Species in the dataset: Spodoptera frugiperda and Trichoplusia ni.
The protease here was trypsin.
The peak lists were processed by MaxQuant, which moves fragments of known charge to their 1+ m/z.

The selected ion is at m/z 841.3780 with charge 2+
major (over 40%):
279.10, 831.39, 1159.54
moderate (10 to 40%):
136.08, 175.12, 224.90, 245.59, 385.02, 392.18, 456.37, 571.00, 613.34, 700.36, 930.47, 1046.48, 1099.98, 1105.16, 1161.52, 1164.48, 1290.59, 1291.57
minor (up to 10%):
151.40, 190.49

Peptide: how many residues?
Its length is 14 residues.

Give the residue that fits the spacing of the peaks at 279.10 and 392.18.
They sit 113.08 apart, and that matches leucine or isoleucine (L/I) (residue mass 113.08).

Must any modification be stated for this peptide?
Nope.

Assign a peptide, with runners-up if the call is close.
YDLMNDVMSMGIHR (confidence 0.99)

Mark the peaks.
{"y1": 175.12, "y5": 613.34, "y6": 700.36, "y7": 831.39, "y8": 930.47, "y10": 1159.54, "y11": 1290.59, "b2": 279.10, "b3": 392.18, "imm Y": 136.08}

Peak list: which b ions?
b2 and b3.